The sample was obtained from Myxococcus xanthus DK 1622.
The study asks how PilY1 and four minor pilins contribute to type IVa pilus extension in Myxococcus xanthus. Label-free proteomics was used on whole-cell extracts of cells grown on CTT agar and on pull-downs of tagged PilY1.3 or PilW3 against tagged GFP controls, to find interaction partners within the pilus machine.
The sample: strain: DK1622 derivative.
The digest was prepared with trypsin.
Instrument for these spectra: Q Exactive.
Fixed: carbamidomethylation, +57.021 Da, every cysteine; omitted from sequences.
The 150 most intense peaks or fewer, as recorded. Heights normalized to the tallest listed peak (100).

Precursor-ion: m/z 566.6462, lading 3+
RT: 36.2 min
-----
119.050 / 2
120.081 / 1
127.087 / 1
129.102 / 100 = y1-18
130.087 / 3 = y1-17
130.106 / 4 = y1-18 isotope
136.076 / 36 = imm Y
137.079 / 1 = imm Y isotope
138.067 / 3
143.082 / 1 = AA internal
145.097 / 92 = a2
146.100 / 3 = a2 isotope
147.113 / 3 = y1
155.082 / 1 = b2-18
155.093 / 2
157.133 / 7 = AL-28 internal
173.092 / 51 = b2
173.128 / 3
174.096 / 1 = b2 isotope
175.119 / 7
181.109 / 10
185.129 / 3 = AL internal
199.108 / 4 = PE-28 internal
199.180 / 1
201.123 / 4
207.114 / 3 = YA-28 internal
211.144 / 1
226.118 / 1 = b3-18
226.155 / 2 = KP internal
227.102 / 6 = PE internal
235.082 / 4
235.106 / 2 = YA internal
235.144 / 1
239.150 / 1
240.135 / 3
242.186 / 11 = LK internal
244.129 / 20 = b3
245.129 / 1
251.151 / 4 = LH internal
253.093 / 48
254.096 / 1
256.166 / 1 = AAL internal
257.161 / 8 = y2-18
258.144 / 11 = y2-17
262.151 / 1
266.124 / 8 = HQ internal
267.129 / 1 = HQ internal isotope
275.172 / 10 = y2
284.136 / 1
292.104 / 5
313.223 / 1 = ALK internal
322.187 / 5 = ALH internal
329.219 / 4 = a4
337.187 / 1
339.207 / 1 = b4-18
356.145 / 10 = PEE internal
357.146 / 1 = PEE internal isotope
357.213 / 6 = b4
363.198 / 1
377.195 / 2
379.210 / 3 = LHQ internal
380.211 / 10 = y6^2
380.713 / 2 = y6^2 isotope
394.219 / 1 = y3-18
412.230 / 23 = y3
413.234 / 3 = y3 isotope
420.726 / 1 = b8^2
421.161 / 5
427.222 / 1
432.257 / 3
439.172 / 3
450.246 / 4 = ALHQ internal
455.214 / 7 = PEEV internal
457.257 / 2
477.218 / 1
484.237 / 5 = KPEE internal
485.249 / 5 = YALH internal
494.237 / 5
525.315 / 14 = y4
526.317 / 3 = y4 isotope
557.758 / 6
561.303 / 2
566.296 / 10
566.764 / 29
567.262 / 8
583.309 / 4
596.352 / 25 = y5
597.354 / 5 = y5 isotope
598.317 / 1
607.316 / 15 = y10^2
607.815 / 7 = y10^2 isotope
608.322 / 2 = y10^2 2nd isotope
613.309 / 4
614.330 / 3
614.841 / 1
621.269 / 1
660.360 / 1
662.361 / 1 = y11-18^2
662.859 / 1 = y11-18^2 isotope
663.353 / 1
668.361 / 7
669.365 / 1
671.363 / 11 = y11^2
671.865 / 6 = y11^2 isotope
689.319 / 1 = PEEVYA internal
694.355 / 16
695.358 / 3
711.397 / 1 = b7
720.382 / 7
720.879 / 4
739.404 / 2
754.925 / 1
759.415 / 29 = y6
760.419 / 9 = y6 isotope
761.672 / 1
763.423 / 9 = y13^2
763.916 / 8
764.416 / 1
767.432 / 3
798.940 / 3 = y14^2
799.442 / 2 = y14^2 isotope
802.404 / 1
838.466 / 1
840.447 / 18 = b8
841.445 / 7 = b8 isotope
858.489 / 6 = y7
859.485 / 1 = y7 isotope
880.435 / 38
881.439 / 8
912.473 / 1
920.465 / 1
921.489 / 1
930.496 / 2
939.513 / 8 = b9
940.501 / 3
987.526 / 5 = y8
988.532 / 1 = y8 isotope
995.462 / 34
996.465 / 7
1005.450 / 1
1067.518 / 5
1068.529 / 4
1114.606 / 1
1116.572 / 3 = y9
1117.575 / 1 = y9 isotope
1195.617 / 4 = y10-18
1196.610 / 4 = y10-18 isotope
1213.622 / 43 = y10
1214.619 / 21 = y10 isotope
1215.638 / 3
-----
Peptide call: TAALKPEEVYALHQK
Confidence in the match: almost certain, 99%
Mods: none
Calculated mass: 1696.9148 Da
Precursor error: +1.1 ppm
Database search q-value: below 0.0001
Protein: Uncharacterized protein (MXAN_6184, Q1CZ58)
Position in protein: 170-184
Species: Myxococcus xanthus
Precursor neutral mass: 1696.917 Da